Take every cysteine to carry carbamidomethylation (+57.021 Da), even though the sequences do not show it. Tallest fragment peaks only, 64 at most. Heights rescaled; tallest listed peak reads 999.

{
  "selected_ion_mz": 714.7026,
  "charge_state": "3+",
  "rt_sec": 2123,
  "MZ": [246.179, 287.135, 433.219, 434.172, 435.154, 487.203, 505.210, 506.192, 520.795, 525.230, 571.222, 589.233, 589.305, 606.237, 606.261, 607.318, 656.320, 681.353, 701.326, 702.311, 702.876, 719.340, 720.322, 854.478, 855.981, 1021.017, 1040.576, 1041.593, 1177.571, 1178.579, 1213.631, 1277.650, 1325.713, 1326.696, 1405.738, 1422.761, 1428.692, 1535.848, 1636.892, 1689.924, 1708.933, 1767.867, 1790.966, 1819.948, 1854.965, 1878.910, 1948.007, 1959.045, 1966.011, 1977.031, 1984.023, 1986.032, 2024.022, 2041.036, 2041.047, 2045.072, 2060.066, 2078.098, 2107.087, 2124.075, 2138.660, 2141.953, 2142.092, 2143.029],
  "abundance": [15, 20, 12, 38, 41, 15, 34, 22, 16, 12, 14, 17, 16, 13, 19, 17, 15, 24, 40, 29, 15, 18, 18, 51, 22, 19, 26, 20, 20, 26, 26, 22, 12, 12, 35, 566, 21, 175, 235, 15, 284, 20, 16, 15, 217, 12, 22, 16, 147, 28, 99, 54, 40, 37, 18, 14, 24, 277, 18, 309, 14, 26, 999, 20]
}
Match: TGQM(ox)ATIPIGDQGRNPIEVK picked at isotope +1
ID confidence: medium, 75%
Alternatives: TGQM(ox)ATIPIGDEGRNPIEVK - very low, 15%
More than one sequence is compatible with the scan.
Assignments for the leading candidate: 246.179 -> y2 | 287.135 -> b3 | 434.172 -> b4 | 487.203 -> b5-18 | 505.210 -> b5 | 520.795 -> y9^2+ | 589.233 -> b6-17 | 606.261 -> b6 | 701.326 -> b7-18 | 702.311 -> b7-17 | 702.876 -> y13-18^2+ | 719.340 -> b7 | 854.478 -> y16^2+ | 1040.576 -> y9 | 1325.713 -> y12 | 1405.738 -> y13-17 | 1422.761 -> y13 | 1535.848 -> y14 | 1636.892 -> y15 | 1689.924 -> y16-18 | 1790.966 -> y17-64 | 1854.965 -> y17 | 1878.910 -> b18-17 | 1966.011 -> y18-17

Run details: Organism(s): Chryseobacterium nematophagum. Recorded for this sample: material: culture supernatant (secreted proteins); genotype: wild type; time: overnight culture; extract: TCA precipitation. The digestion used trypsin. The mass spectrometer was timsTOF HT.